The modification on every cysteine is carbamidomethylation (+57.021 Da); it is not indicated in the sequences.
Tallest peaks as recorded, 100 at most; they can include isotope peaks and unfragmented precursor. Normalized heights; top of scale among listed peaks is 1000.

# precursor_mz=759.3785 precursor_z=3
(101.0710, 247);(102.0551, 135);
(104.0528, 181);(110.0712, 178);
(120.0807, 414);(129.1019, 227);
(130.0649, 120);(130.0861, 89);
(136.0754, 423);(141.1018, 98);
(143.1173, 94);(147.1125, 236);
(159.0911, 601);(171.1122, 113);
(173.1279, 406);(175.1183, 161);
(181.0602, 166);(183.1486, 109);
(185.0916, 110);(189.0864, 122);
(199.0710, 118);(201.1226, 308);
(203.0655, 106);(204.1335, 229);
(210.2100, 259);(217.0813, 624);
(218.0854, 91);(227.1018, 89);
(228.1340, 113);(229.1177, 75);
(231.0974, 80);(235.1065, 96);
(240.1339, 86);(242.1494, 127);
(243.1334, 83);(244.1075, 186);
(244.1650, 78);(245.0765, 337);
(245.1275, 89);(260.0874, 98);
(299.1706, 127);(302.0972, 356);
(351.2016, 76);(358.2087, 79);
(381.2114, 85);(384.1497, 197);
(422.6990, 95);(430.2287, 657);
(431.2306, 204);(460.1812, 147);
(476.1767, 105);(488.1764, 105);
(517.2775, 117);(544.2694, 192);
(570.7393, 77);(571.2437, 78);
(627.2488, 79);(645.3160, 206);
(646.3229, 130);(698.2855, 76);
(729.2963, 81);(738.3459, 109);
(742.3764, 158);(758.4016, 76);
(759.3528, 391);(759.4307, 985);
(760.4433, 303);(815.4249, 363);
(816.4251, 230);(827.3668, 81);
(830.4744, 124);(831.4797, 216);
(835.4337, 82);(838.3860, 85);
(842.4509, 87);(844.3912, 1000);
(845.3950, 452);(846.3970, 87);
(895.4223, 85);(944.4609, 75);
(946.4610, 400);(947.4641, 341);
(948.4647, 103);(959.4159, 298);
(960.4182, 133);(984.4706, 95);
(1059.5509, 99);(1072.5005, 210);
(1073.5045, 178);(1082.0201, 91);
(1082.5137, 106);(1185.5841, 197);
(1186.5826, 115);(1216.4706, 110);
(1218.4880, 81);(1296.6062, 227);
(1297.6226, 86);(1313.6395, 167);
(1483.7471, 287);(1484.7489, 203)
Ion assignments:
147.11: y1
381.21: y3
844.39: y7
422.70: y7++
959.42: y8
1072.50: y9
1185.58: y10
1313.64: y11
1483.75: y13
742.38: y13++
835.43: y15++
1082.02: y20++
201.12: b2
129.10: y1-H2O
130.09: y1-NH3
827.37: y7-NH3
1296.61: y11-NH3
173.13: a2
260.09: internal SDG
299.17: internal GIQ
627.25: internal PNHDY
698.29: internal PNHDYA
101.07: Q immonium
110.07: H immonium
120.08: F immonium
136.08: Y immonium
845.40: y7 M+1
846.40: y7 M+2
960.42: y8 M+1
1073.50: y9 M+1
1082.51: y20++ M+1
1186.58: y10 M+1
1484.75: y13 M+1
Proposed peptide: ISDGSFSVGIQLLDPNHDYAK - very strong, 99%
Molecular formula: C101H154N26O34 | Cleavages seen: 11 of 20 | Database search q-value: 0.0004 | Protein match: Uncharacterized protein LOC116292101 (LOC116292101, A0A6P8HFM3) | Position in protein: 92-112 | Order taken from the database: D3-F6, S7-V8, G9-I10, P15-D18, Y19-A20

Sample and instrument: The material is from Actinia fragacea. Sample conditions: material: nematocysts; extract: SDT buffer protein extract, trypsin digest. The proteins were cleaved with trypsin. MS instrument: Q Exactive HF.